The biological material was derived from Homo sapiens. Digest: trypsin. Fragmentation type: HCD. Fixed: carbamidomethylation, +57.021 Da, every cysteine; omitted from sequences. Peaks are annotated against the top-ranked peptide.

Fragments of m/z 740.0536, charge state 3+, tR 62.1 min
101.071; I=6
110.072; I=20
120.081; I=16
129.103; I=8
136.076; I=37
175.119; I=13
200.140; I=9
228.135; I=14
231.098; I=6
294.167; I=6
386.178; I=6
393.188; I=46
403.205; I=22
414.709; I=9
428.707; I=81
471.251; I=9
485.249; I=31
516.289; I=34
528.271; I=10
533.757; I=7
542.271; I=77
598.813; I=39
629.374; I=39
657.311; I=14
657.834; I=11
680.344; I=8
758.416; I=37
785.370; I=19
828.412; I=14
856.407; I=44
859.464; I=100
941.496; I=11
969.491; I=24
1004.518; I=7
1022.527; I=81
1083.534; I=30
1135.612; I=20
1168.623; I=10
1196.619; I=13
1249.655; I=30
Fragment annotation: y1 = 175.12, y3 = 403.21, y4 = 516.29, y5 = 629.37, y6 = 758.42, y7 = 859.46, y8 = 1022.53, y9 = 1135.61, y10 = 1249.66, b2 = 294.17, b4 = 528.27, b5 = 657.31, b6 = 785.37, b6++ = 393.19, b7 = 856.41, b7++ = 428.71, b8 = 969.49, b8++ = 485.25, b9 = 1083.53, b9++ = 542.27, b10 = 1196.62, b10++ = 598.81, b11++ = 680.34, y3-NH3 = 386.18, y8-H2O = 1004.52, b9-NH3++ = 533.76, a7 = 828.41, a8 = 941.50, a10 = 1168.62, internal-LN-CO = 200.14, internal-LN = 228.14, internal-TE = 231.10, immonium Q = 101.07, immonium H = 110.07, immonium Y = 136.08
Leading candidate: HRAYEQALNLYTELLNNR
Posterior probability: 99%
Precursor mass error: +4.5 ppm
Matched intensity: 95%
Protein's organism: Homo sapiens
Observed mass: 2217.139 Da
Order not fixed by the main ion series: H1-R2, A3-Y4